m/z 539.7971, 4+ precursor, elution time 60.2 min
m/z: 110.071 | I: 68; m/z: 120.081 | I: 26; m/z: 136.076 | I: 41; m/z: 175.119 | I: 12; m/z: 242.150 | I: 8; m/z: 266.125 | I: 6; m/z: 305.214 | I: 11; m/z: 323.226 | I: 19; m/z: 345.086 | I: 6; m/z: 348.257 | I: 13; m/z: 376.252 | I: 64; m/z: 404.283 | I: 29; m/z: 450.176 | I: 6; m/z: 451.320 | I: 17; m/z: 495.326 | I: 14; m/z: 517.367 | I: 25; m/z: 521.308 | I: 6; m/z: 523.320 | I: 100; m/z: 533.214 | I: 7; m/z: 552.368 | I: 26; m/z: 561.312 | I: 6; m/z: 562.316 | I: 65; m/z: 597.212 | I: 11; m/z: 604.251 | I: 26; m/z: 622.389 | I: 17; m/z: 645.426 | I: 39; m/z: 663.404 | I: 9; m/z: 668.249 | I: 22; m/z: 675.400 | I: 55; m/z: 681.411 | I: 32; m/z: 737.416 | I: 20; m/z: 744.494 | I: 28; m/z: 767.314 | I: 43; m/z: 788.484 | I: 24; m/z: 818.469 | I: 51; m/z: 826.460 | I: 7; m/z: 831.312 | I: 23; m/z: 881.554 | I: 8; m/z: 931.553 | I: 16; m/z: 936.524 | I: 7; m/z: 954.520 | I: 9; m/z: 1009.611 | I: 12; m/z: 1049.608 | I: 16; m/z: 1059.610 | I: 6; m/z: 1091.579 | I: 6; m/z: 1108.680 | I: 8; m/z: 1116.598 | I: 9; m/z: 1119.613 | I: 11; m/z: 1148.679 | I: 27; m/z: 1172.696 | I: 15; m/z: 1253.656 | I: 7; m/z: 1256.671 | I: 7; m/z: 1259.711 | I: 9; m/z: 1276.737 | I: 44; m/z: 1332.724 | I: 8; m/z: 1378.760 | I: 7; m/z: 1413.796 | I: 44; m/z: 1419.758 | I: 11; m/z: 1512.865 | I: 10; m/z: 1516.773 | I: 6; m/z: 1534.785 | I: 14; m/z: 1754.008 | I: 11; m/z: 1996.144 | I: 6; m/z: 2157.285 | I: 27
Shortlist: {"(+304.21)-AFVDSC(+57.02)LQLHETK(+304.21)": "99%"}
Elemental formula: C83[13C]14H156N20[15N]4O28S; Precursor mass error: +0.0 ppm; Share of listed intensity explained: 42%; Bond coverage: 12 of 12; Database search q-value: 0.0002; Taxon: Rattus norvegicus; Precursor neutral mass: 2155.159 Da; Stretches of unproven order: none
Peak annotations: [(451.320, "y1"), (552.368, "y2"), (681.411, "y3"), (818.469, "y4"), (931.553, "y5"), (1059.610, "y6"), (1172.696, "y7"), (1332.724, "y8"), (1419.758, "y9"), (1534.785, "y10"), (376.252, "b1"), (523.320, "b2"), (622.389, "b3"), (737.416, "b4"), (663.404, "y3-H2O"), (521.308, "y6-H2O++"), (1516.773, "y10-H2O"), (348.257, "a1"), (495.326, "a2"), (242.150, "int LQ"), (110.071, "H immonium"), (120.081, "F immonium"), (305.214, "cleaved tag")]

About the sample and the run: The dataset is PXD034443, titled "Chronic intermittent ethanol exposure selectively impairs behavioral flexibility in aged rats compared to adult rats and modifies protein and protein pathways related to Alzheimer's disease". Derived from Rattus norvegicus. Recorded for this sample: material: hippocampus; time: aged (70 weeks old at start); tmt mix: ethanol gavage and water gavage rats; fraction: 4. Protein cleavage by trypsin. Instrument used: Q Exactive HF.